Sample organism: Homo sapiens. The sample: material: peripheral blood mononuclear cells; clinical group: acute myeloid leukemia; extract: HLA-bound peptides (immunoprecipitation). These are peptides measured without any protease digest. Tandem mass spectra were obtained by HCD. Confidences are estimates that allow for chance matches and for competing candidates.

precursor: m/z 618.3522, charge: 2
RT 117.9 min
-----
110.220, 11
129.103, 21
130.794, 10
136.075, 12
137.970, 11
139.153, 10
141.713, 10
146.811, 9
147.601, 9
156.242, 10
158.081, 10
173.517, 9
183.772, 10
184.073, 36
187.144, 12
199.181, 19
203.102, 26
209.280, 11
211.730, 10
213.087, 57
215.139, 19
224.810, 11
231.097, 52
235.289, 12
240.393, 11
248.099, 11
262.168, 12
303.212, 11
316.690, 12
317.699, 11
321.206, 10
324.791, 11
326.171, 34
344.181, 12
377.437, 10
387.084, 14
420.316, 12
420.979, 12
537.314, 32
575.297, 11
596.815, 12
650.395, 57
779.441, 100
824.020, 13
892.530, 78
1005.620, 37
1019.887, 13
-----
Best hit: ETLLEISKRF (confidence 99%)
Mods: none | Calculated monoisotopic mass: 1234.6921 Da | Mass error: -1.9 ppm | Bonds covered: 5 of 9 | Protein: Hexokinase-2 (HK2, P52789) | Residues: 34-43 | Protein's organism: Homo sapiens | Observed mass: 1234.690 Da | Order not shown by the fragments: E1-T2, S7-F10
Peak assignments: TL-CO internal (187.144), a2 (203.102), b2-H2O (213.087), TL internal (215.139), b2 (231.097), b3-H2O (326.171), b3 (344.181), y4 (537.314), y5 (650.395), y6 (779.441), y7 (892.530), y8 (1005.620)